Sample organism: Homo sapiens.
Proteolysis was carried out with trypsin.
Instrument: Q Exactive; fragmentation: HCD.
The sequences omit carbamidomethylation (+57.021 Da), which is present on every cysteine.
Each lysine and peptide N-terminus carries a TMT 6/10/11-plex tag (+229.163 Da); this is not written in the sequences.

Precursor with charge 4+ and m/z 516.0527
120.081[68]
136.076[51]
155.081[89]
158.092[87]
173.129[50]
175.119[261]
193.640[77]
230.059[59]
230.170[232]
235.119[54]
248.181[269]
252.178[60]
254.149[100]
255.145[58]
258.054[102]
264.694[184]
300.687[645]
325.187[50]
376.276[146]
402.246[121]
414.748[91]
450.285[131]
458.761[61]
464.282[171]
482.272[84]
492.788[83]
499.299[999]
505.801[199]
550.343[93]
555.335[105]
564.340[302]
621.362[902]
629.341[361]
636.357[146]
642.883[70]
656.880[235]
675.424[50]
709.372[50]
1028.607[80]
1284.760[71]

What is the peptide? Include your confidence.
- RLQGSGVTVNALHPGVAR (confidence 99%)

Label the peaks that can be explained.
{"int PG": 155.081, "y(1)-NH3+": 158.092, "y(1)+": 175.119, "b(1)++": 193.640, "cleaved tag": 230.170, "int HP": 235.119, "int PGV": 254.149, "int PGVA": 325.187, "y(4)+": 402.246, "b(6)++": 414.748, "b(7)++": 464.282, "y(5)-NH3+": 482.272, "y(5)+": 499.299, "b(8)-H2O++": 505.801, "b(9)-H2O++": 555.335, "b(9)++": 564.340, "b(10)++": 621.362, "y(6)+": 636.357, "b(11)++": 656.880, "b(8)+": 1028.607}

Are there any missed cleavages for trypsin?
Missed sites: 1, after R1.